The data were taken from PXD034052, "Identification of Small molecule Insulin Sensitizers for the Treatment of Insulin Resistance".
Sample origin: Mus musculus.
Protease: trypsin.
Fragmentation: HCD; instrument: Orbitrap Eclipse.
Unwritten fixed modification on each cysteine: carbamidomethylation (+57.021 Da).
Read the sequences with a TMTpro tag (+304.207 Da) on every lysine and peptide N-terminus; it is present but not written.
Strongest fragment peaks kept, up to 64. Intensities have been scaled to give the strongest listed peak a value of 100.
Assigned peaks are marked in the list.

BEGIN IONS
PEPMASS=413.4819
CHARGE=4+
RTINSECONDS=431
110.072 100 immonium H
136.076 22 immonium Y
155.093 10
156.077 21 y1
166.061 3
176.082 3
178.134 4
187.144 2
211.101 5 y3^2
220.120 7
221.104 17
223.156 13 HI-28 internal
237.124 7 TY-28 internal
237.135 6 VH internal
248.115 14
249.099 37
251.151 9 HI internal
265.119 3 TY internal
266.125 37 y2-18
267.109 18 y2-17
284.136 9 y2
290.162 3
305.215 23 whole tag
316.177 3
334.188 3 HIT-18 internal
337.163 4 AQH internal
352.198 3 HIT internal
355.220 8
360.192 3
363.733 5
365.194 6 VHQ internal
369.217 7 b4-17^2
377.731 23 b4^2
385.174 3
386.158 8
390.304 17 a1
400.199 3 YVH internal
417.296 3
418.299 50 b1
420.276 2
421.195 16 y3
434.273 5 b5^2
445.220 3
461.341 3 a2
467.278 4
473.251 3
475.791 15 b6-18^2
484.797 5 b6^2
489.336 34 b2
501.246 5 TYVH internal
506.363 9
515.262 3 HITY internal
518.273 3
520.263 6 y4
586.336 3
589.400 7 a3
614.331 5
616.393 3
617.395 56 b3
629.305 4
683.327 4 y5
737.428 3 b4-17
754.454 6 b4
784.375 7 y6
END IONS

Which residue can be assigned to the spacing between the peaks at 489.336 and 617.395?
gap=128.059; residue=glutamine (Q); residue mass=128.059

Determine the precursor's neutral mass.
1649.898 Da, i.e. (m/z − 1.00728) × 4.

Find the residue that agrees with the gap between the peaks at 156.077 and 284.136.
Peak-to-peak difference 128.059; matches glutamine (Q), residue mass 128.059.

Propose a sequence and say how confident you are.
LAQHITYVHQH [firm, 99%]